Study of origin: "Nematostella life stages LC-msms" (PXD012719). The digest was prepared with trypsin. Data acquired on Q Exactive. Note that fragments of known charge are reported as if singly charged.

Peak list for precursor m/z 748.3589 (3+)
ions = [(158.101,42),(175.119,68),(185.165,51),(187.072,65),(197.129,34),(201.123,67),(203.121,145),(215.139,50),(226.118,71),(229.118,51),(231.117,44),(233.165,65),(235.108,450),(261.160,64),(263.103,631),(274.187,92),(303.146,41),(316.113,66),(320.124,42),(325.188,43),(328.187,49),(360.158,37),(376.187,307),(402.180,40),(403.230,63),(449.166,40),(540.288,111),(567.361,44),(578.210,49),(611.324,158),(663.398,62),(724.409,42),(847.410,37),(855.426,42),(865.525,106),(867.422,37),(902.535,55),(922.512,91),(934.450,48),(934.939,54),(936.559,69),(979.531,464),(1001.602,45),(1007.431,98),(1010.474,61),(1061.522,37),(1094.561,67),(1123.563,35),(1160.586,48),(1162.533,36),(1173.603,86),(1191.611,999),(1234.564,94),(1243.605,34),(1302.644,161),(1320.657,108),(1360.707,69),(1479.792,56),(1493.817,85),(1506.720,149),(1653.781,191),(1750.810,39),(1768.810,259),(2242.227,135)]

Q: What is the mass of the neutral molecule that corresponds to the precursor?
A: That works out to 2242.055 Da: (m/z − 1.00728) × 3.

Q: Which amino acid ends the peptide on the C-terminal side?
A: R (arginine).

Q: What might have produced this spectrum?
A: DFLVDFGEEPDGPTLAHEVR, firm

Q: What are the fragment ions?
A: [(1191.611, "y11"), (263.103, "b2"), (979.531, "y9"), (235.108, "a2"), (376.187, "b3"), (1768.810, "y16"), (1653.781, "y15"), (1302.644, "y12-H2O"), (611.324, "y5"), (1506.720, "y14"), (540.288, "y4"), (1320.657, "y12"), (274.187, "y2"), (922.512, "y8"), (1173.603, "y11-H2O"), (175.119, "y1"), (1094.561, "y10"), (201.123, "int EV-CO"), (316.113, "int GEE"), (187.072, "int GE"), (233.165, "int FL-CO"), (261.160, "int FL"), (403.230, "y3"), (229.118, "int EV"), (215.139, "int TL"), (328.187, "int LVD"), (934.450, "y17++"), (724.409, "y6"), (320.124, "int DFG"), (449.166, "int DFGE"), (1750.810, "y16-H2O"), (197.129, "int TL-H2O")]

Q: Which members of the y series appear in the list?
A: y1, y2, y3, y4, y5, y6, y8, y9, y10, y11, y12, y14, y15, y16 and y17.

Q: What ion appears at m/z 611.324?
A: The ion at m/z 611.324 is y5, corresponding to the last 5 residues (AHEVR), charge 1+.